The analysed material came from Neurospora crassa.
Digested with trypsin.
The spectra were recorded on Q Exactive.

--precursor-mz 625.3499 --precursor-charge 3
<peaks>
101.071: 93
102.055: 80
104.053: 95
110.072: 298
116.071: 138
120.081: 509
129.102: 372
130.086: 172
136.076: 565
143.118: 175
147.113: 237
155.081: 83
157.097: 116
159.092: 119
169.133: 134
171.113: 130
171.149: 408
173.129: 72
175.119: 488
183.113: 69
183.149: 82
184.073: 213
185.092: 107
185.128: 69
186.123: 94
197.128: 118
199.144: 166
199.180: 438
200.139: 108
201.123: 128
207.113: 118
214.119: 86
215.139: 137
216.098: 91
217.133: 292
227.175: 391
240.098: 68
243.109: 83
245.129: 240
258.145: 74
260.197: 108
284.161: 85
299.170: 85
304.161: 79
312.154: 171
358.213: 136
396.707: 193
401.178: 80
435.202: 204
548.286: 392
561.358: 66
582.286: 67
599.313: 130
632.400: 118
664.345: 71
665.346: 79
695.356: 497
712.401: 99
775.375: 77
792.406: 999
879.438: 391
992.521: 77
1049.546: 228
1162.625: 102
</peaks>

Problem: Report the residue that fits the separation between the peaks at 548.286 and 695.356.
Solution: The difference is 147.070, which corresponds to phenylalanine (F), residue mass 147.068.

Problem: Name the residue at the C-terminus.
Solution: Arginine [R].

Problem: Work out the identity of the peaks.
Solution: y1 +R 175.119 | y2 +E 304.161 | y3 +M 435.202 | y4 +L 548.286 | y5 +F 695.356 | y6 +P 792.406 | y6^2 396.707 | y7 +S 879.438 | y8 +L 992.521 | y9 +G 1049.546 | y10 +L 1162.625 | b2 +VV 199.144 | b6 599.313 | b7 +I 712.401 | y6-NH3 775.375 | b6-NH3 582.286 | a2 171.149 | internal GI-CO 143.118 | internal SP-CO 157.097 | internal GI 171.113 | internal VT-CO 173.129 | internal VT-H2O 183.113 | internal SP 185.092 | internal IL-CO 199.180 | internal VT 201.123 | internal TN 216.098 | internal PF-CO 217.133 | internal IL 227.175 | internal NQ 243.109 | internal PF 245.129 | internal GLS 258.145 | internal QGI 299.170 | internal PFL 358.213 | internal TNQG 401.178 | Imm-Q 101.071 | Imm-E 102.055 | Imm-M 104.053 | Imm-F 120.081

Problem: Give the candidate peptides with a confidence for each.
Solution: VVTNQGILGLSPFLMER, probability 90%

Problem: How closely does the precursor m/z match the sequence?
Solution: Referenced to the computed m/z of 625.3450, the error is +7.8 ppm.